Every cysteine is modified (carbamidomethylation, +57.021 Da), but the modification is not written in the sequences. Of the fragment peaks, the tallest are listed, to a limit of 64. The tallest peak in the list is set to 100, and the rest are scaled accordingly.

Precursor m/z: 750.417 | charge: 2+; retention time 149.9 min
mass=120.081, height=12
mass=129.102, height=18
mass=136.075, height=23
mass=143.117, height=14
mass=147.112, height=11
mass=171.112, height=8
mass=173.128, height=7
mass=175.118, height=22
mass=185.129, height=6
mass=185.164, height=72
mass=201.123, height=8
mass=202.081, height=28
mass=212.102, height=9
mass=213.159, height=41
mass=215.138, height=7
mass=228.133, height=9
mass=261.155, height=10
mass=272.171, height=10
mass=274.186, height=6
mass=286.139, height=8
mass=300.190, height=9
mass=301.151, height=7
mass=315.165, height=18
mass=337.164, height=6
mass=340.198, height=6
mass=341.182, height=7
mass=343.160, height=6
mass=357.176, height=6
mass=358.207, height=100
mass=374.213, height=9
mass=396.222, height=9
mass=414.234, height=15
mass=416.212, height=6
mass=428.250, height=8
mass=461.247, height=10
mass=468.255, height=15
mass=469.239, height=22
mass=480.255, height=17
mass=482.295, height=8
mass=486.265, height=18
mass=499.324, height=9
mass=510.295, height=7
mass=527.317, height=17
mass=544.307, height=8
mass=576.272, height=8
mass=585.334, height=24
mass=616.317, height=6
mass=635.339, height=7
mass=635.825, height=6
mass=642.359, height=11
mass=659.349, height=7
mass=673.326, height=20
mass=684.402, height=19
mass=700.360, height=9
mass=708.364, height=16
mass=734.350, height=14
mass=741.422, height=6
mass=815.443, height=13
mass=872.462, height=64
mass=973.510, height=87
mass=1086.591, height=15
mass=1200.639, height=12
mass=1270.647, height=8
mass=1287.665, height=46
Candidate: LVSNLTGMVVQPNK
P(correct): 99%
Formula: C65H114N18O20S; Calculated monoisotopic mass: 1498.8177 Da; Precursor neutral mass: 1498.819 Da
Identified fragments:
ion	m/z
y3	358.207
y9	973.510
a2	185.164
y8	872.462
y12	1287.665
b2	213.159
internal SN	202.081
y5	585.334
y4-NH3	469.239
y6	684.402
y1-H2O	129.102
y4	486.265
internal SNL	315.165
b5	527.317
b4	414.234
y10	1086.591
y4-H2O	468.255
y7	815.443
y11	1200.639
y1	147.112
y2	261.155
internal PN	212.102
internal NL	228.133
b4-H2O	396.222
b3	300.190
a5	499.324
y12-NH3	1270.647
internal LT	215.138
internal VSN	301.151
y12-H2O++	635.339
b5-NH3	510.295
y3-NH3	341.182
y3-H2O	340.198
internal SNLT	416.212
y12-NH3++	635.825

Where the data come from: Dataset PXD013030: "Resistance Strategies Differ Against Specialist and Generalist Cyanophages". Experimental condition: organism: Synechococcus; treatment: cyanophage infection. The peptides result from digestion with trypsin. Setup: Q Exactive, HCD.